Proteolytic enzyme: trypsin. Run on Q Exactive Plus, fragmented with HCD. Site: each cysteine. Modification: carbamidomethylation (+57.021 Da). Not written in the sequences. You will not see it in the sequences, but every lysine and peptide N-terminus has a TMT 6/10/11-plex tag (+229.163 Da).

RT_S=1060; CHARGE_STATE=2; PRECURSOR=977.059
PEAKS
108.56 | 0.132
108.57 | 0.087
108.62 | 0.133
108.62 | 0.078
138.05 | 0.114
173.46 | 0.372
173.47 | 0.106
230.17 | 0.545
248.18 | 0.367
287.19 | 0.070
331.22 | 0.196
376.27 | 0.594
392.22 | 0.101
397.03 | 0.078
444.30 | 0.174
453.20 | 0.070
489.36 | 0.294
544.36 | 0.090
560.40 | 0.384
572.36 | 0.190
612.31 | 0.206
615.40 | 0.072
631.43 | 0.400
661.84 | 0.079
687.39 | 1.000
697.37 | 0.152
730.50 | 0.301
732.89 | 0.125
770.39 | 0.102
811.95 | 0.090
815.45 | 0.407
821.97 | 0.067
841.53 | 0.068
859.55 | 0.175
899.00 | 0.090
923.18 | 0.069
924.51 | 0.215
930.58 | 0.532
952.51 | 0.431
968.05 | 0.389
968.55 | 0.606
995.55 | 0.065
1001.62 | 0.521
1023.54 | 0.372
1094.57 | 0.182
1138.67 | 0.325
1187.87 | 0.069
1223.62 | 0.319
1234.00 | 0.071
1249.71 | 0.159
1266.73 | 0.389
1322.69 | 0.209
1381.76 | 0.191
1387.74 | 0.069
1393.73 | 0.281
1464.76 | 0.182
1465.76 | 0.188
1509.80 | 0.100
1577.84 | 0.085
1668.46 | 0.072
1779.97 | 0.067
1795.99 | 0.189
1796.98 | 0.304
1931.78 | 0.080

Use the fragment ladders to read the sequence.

Precursor record: m/z 977.059 | charge 2+ | neutral mass 1952.103 Da.

y series read C-terminus first; origin at water plus a proton (19.018):
y1 376.27: +357.25 = K(+229.16)
y2 489.36: +113.09 = L/I
y3 560.40: +71.04 = A
y4 631.43: +71.03 = A
y5 730.50: +99.07 = V
y6 859.55: +129.05 = E
y7 930.58: +71.03 = A
y8 1001.62: +71.04 = A
y9 1138.67: +137.05 = H
y10 1266.73: +128.06 = Q
y11 1381.76: +115.03 = D
y12 1509.80: +128.04 = Q
The gap from the last y ion to the whole peptide (MH+) is 443.31, which corresponds to a gap (could be L/I + T, after taking off the terminal +229.16, in either order)

With a proton (1.007) as the starting point, the b ladder from the N-terminus reads:
b1 331.22: +330.21 = T with the terminal +229.16
b2 444.30: +113.08 = L/I
b3 572.36: +128.06 = Q
b4 687.39: +115.03 = D
b5 815.45: +128.06 = Q
b6 952.51: +137.06 = H
b7 1023.54: +71.03 = A
b8 1094.57: +71.03 = A
b9 1223.62: +129.05 = E
b10 1322.69: +99.07 = V
b11 1393.73: +71.04 = A
b12 1464.76: +71.03 = A
b13 1577.84: +113.08 = L/I
Taking water and the last b ion from MH+ leaves 357.26 = K(+229.16)

Sequence matched: TLQDQHAAEVAALK (theoretical mass 1952.110 Da). The steps do not tell L from I, so the letters chosen there are not shown by the ladders.

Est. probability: 99%
Explained peaks:
y1 +K	376.27
y2 +L	489.36
y3 +A	560.40
y4 +A	631.43
y5 +V	730.50
y6 +E	859.55
y7 +A	930.58
y8 +A	1001.62
y9 +H	1138.67
y10 +Q	1266.73
y11 +D	1381.76
y12 +Q	1509.80
y13^2+ +L	811.95
b1 +T	331.22
b2 +L	444.30
b3 +Q	572.36
b4 +D	687.39
b5 +Q	815.45
b6 +H	952.51
b7 +A	1023.54
b8 +A	1094.57
b9 +E	1223.62
b9^2+	612.31
b10 +V	1322.69
b10^2+	661.84
b11 +A	1393.73
b11^2+	697.37
b12 +A	1464.76
b12^2+	732.89
b13 +L	1577.84
y6-H2O	841.53
y10-NH3	1249.71
a3	544.36
a6	924.51
a7	995.55
precursor-H2O^2+	968.05
precursor-NH3^2+	968.55
whole tag	230.17
b12 13C	1465.76